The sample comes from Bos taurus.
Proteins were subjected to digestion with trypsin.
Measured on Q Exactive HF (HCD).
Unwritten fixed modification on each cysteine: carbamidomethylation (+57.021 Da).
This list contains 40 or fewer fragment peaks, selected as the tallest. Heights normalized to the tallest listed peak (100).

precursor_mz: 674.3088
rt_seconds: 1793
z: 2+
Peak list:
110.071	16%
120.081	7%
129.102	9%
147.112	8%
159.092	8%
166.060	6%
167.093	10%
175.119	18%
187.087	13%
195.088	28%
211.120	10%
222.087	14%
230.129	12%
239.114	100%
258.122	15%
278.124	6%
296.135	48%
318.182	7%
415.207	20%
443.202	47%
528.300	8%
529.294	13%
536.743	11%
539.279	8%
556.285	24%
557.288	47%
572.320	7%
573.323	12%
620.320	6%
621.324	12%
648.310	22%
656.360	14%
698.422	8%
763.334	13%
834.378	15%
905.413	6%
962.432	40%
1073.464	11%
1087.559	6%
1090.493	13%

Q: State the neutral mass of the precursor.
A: 1346.603 Da = 2 × (m/z − 1.00728).

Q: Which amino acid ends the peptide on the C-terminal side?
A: Arginine, i.e. R.

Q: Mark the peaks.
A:
| m/z | ion |
|---|---|
| 175.12 | y1 |
| 648.31 | y6 |
| 763.33 | y7 |
| 834.38 | y8 |
| 905.41 | y9 |
| 962.43 | y10 |
| 1090.49 | y11 |
| 258.12 | b2 |
| 443.20 | b4 |
| 1073.46 | y11-NH3 |
| 536.74 | y11-H2O^2+ |
| 230.13 | a2 |
| 415.21 | a4 |
| 159.09 | imm(W) |

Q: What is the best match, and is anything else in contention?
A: AWQGAADGGLMDR, probability 99%

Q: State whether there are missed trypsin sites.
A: None were missed.

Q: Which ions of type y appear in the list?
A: y1, y6, y7, y8, y9, y10 and y11.